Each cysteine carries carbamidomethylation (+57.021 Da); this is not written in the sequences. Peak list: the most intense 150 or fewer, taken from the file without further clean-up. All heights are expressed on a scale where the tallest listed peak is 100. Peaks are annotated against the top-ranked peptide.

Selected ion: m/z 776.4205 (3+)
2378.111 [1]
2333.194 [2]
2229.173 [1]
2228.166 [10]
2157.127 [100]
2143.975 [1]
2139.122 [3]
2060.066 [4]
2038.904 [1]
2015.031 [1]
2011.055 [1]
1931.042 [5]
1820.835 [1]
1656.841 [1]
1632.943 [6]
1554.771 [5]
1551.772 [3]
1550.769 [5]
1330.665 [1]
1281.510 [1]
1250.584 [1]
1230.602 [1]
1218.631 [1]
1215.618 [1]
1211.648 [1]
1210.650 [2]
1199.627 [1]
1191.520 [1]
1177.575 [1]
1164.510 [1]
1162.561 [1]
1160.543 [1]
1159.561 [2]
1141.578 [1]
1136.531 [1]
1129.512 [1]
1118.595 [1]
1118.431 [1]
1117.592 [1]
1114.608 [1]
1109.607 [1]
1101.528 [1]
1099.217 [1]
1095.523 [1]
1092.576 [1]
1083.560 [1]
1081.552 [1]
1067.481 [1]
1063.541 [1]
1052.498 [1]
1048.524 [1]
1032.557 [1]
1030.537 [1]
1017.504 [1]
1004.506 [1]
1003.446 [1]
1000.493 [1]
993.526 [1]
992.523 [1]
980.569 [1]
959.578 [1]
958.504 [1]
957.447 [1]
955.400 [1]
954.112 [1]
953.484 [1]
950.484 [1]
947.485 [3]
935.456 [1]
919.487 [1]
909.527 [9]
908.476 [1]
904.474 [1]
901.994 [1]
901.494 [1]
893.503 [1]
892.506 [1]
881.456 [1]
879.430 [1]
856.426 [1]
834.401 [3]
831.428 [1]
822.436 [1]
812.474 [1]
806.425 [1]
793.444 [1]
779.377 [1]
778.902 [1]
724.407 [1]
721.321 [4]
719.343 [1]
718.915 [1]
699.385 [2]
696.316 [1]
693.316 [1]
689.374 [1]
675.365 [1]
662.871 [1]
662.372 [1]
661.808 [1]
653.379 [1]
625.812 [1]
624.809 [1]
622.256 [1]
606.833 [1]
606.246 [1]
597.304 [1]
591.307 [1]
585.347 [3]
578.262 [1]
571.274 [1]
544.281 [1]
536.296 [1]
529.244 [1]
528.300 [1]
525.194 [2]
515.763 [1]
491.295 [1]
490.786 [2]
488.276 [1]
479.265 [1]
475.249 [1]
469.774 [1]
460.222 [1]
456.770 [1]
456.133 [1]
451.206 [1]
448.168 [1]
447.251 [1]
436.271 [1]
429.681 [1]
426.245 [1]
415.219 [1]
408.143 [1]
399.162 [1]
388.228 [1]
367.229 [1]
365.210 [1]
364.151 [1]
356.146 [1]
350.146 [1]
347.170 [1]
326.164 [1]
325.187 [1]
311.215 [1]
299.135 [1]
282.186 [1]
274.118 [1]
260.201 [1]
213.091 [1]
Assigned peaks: 585.347 [y5]; 699.385 [y6 +N]; 812.474 [y7 +L]; 909.527 [y8 +P]; 980.569 [y9 +A]; 490.786 [y9^2+]; 1109.607 [y10 +E]; 1210.650 [y11 +T]; 662.372 [y12^2+ +L]; 718.915 [y13^2+ +L]; 901.494 [y16^2+ +HPM]; 1931.042 [y17 +E]; 2060.066 [y18 +E]; 1030.537 [y18^2+]; 2157.127 [y19 +P]; 2228.166 [y20 +A]; 1218.631 [b11]; 892.506 [y8-NH3]; 1092.576 [y10-NH3]; 653.379 [y12-H2O^2+]; 2139.122 [y19-H2O]; 325.187 [internal PLN]; 356.146 [internal PEE]; 415.219 [internal LTEA]; 901.994 [y16^2+ 13C]; 1211.648 [y11 13C]; 2229.173 [y20 13C]
Candidate sequences:
1) VAPEEHPMLLTEAPLNPKANR, probability 0.90
Bond coverage: 14 of 20
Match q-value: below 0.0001
Protein: Actin, cytoplasmic 1 (Actb, Q3UBP6)
Stretches of unproven order: H6-M8, P17-R21

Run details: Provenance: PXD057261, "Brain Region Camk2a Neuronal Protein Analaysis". The sample comes from Mus musculus. Sample details: extract: BONCAT-labelled protein enrichment (DBCO beads). The protease here was trypsin. Mass spectrometer used: timsTOF Pro.